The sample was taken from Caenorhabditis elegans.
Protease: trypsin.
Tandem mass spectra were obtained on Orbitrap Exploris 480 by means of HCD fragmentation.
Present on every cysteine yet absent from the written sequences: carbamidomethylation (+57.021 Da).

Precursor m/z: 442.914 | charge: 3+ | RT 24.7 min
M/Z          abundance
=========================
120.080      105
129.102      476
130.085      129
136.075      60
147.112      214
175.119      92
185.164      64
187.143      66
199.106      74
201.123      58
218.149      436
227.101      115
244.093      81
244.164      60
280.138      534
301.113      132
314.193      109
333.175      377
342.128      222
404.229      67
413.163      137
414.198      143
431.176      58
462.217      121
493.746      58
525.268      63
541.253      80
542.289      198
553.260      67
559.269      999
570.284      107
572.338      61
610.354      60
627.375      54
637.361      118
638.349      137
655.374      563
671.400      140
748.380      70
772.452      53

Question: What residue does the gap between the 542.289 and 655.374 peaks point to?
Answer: Subtraction gives 113.085, which matches the residue mass of leucine or isoleucine (L/I) (113.084).

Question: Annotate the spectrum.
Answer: y1 147.112; y2 218.149; y3 333.175; y4 462.217; y5 559.269; y5^2 280.138; b5 542.289; b6 655.374; y1-H2O 129.102; y1-NH3 130.085; y2-NH3 201.123; y5-H2O 541.253; b5-NH3 525.268; b6-H2O 637.361; b6-NH3 638.349; a6 627.375; int. PE-CO 199.106; int. PE 227.101; int. NE 244.093; int. NEG 301.113; int. PEN[Deamidated] 342.128; int. PEN[Deamidated]A 413.163; int. NEGL 414.198

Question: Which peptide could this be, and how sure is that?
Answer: LKNEGLIPEN[Deamidated]AK
Match confidence: secure

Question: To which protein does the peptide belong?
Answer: Eukaryotic translation initiation factor 4C (eif-1.a, Q9TXU7), residues 103 to 114.

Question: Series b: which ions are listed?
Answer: b5 and b6.

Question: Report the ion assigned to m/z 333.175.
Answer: The peak at m/z 333.175 is the ion y3, which here means the last 3 residues (NAK), charge 1+.

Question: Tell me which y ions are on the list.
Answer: y1, y2, y3, y4 and y5.